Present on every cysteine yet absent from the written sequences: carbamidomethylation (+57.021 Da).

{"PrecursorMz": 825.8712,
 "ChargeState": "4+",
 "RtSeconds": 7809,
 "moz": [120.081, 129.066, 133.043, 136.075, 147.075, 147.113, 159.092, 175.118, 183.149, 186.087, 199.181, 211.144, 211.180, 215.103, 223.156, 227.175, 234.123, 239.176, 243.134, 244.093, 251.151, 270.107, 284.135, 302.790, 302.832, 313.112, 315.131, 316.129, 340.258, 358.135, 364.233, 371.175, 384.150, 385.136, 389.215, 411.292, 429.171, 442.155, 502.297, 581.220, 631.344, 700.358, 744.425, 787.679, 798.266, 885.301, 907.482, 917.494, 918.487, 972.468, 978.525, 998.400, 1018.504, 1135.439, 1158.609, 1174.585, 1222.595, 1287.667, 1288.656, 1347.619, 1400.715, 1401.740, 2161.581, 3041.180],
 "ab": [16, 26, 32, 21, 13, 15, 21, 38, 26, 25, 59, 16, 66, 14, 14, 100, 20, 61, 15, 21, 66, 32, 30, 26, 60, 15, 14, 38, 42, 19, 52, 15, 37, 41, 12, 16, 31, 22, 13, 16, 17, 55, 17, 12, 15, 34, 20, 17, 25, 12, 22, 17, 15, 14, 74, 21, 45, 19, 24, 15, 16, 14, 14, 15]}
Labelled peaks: 147.075 (y1 +Q) | 284.135 (y2 +H) | 581.220 (y4 +CH) | 798.266 (y6 +GC) | 885.301 (y7 +S) | 998.400 (y8 +L) | 1135.439 (y9 +H) | 227.175 (b2 +LL) | 340.258 (b3 +L) | 129.066 (y1-H2O) | 199.181 (a2) | 133.043 (imm. C(cam))
Proposed peptide: LLLLANECPGDDGAECPIINHLSGCCHHQ [90%]
Modifications: only the fixed ones | Calculated mass: 3299.4580 Da | Explained intensity: 23% | Organism: Proteus mirabilis | Order taken from the database: L4-N20, G24-C25, C26-H27

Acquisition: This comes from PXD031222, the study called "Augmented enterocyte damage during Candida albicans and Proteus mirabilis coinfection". Species in the dataset: Candida albicans and Proteus mirabilis HI4320. Sample details: strain: HI4320; medium: KBM cell culture medium; treatment: none (unconditioned medium); time: 5 h. Protein digestion was performed with trypsin. The mass spectrometer used for acquisition was Q Exactive HF.